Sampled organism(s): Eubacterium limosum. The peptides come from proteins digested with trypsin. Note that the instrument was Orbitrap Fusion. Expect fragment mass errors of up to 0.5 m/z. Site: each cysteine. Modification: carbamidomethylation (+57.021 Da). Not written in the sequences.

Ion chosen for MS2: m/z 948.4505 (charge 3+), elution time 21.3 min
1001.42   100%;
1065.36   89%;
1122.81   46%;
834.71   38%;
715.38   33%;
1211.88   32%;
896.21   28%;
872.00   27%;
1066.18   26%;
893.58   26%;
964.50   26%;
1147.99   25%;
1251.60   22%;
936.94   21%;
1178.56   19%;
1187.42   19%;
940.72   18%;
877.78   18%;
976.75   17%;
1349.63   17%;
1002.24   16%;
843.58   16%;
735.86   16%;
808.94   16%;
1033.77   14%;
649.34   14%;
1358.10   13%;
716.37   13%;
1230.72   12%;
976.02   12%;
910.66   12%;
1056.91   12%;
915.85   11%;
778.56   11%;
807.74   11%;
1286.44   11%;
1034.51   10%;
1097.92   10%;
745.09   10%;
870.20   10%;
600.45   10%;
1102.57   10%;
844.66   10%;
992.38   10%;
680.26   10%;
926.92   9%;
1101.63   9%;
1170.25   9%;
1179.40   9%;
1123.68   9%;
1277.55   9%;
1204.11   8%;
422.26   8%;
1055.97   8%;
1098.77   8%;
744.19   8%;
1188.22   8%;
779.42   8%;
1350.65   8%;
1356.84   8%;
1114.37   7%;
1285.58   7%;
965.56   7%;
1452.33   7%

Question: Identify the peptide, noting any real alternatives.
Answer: {"VNEKEDKPLSSEEQEHADEVQFGAK": "99%"}

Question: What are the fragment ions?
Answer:
649.34 y6
778.56 y7
893.58 y8
964.50 y9
1101.63 y10
1230.72 y11
680.26 y12²⁺
808.94 y14²⁺
896.21 y16²⁺
1001.42 y18²⁺
1065.36 y19²⁺
1122.81 y20²⁺
1187.42 y21²⁺
834.71 y22³⁺
877.78 y23³⁺
915.85 y24³⁺
600.45 b5
715.38 b6
843.58 b7
1356.84 b12
807.74 b14²⁺
872.00 b15²⁺
976.02 b17²⁺
1033.77 b18²⁺
1147.99 b20²⁺
1211.88 b21²⁺
1285.58 b22²⁺
422.26 y4 or b7²⁺
940.72 b16²⁺ or b8
716.37 b6 isotope
844.66 b7 isotope
965.56 y9 isotope

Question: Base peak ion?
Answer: m/z 1001.42 is labelled y18²⁺, which refers to the last 18 residues (PLSSEEQEHADEVQFGAK), charge 2+.

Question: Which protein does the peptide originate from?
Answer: Uncharacterized protein (B2M23_10700, A0AAC9QU55), residues 44 to 68.